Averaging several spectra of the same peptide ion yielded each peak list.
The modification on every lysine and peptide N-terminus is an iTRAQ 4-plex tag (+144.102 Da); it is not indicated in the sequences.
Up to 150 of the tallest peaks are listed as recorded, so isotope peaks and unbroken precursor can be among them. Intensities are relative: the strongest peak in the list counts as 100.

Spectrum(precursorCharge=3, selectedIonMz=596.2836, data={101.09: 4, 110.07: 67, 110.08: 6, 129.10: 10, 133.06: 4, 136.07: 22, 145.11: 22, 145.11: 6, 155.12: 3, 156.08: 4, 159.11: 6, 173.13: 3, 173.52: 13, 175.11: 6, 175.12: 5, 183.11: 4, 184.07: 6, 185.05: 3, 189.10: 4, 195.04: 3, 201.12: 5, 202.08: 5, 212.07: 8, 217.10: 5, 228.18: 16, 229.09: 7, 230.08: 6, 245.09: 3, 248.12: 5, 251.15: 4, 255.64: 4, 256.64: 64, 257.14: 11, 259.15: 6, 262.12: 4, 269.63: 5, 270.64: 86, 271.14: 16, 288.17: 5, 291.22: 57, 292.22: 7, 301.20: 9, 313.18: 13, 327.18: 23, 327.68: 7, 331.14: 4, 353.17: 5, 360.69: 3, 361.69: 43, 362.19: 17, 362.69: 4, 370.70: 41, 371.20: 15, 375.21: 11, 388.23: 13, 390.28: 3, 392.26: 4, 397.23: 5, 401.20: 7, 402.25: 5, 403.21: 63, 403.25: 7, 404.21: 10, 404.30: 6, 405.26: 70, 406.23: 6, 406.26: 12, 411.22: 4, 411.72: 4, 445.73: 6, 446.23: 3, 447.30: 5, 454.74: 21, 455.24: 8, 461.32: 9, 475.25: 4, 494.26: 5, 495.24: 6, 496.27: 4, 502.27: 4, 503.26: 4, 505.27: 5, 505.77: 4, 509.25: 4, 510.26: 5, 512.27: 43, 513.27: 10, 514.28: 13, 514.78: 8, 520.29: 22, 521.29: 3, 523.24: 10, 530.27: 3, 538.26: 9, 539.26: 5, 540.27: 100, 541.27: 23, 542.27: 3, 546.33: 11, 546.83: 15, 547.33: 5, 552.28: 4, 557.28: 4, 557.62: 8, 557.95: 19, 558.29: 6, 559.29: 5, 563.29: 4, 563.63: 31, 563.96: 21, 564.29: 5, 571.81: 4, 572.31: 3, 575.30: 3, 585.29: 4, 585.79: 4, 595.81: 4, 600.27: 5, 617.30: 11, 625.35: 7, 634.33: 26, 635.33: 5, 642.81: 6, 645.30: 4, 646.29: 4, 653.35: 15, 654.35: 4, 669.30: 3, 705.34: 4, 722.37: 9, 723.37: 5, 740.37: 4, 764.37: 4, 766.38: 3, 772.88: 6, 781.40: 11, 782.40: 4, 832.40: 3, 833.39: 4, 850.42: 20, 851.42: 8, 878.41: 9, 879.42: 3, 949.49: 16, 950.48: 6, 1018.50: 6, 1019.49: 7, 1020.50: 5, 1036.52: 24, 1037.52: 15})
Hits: {"SGNHLSVS(ph)FNDNK": "probable, 95%"}
Chemical formula: C67[13C]6H116N21[15N]2O27P
Bonds covered: 9 of 12
Order not fixed by the main ion series: S1-N3, V7-S8
Peak labels:
immonium H: 110.07
cleaved tag: 145.11
int. LS-CO: 173.13
int. LS-H2O: 183.11
int. LS: 201.12
int. ND-CO: 202.08
int. ND: 230.08
int. HL: 251.15
b4-NH3^2+: 262.12
b4^2+: 270.64
b4^2+ isotope: 271.14
y1: 291.22
y1 isotope: 292.22
b5^2+: 327.18
b5^2+ isotope: 327.68
b6-H2O^2+: 361.69
b6-H2O^2+ isotope: 362.19
b6-H2O^2+ 2nd isotope: 362.69
b6^2+: 370.70
b6^2+ isotope: 371.20
y2-NH3: 388.23
b3: 403.21
b3 isotope: 404.21
y2: 405.26
y2 isotope: 406.26
b8-H3PO4^2+: 454.74
b8-H3PO4^2+ isotope: 455.24
y7-H3PO4^2+: 475.25
y3-H2O: 502.27
y3-NH3: 503.26
a4: 512.27
a4 isotope: 513.27
y3: 520.29
y3 isotope: 521.29
b4-NH3: 523.24
b4: 540.27
b4 isotope: 541.27
b4 2nd isotope: 542.27
parent-H3PO4^3+: 563.63
parent-H3PO4^3+ isotope: 563.96
parent-H3PO4^3+ 2nd isotope: 564.29
y9-H3PO4^2+: 575.30
b10-H3PO4^2+: 585.29
b10-H3PO4^2+ isotope: 585.79
y4-NH3: 617.30
a5: 625.35
y4: 634.33
y4 isotope: 635.33
b11-H3PO4^2+: 642.81
b5: 653.35
b5 isotope: 654.35
b6-H2O: 722.37
b6-H2O isotope: 723.37
y5-NH3: 764.37
y5: 781.40
y5 isotope: 782.40
y6-H3PO4: 850.42
y6-H3PO4 isotope: 851.42
y7-H3PO4: 949.49
y7-H3PO4 isotope: 950.48
y8-H3PO4: 1036.52
y8-H3PO4 isotope: 1037.52

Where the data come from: The sample originates from Plasmodium falciparum. Peptide fragmentation: HCD.